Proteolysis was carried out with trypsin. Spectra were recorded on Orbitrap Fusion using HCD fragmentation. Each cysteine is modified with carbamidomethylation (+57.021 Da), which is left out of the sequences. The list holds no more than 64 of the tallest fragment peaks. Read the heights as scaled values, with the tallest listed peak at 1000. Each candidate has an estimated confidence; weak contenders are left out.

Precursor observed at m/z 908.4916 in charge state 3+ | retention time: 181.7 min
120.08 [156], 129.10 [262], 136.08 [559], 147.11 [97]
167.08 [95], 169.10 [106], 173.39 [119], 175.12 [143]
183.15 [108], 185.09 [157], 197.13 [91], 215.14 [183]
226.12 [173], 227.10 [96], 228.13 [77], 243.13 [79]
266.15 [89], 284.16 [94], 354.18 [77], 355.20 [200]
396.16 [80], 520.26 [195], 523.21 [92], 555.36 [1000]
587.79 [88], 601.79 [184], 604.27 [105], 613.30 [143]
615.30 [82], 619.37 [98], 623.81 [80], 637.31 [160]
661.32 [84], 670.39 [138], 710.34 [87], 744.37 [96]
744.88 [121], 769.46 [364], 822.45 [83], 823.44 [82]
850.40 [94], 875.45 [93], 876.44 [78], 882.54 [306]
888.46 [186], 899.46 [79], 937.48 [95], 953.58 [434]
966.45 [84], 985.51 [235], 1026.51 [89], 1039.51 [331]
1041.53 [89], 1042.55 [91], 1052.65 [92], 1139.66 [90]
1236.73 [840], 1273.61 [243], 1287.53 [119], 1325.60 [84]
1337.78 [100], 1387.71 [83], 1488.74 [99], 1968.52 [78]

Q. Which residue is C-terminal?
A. The residue is arginine (R).

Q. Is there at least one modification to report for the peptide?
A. The answer is no.

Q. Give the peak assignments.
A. 175.12 y1, 555.36 y5, 670.39 y6, 769.46 y7, 882.54 y8, 953.58 y9, 1052.65 y10, 1139.66 y11, 1236.73 y12, 1337.78 y13, 613.30 b5, 823.44 b7, 1039.51 b9, 520.26 b9 2+, 601.79 b10 2+, 1273.61 b11, 637.31 b11 2+, 744.37 b13 2+, 167.08 PS-H2O internal, 185.09 PS internal, 197.13 PV internal, 215.14 IT internal, 266.15 PSV-H2O internal, 284.16 PSV internal, 355.20 PSVA internal, 661.32 PITDYA internal, 136.08 imm. Y, 744.88 b13 2+ 13C

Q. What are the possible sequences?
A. TGYKYPITDYALTPSVAIVDPVLAR, probability 0.99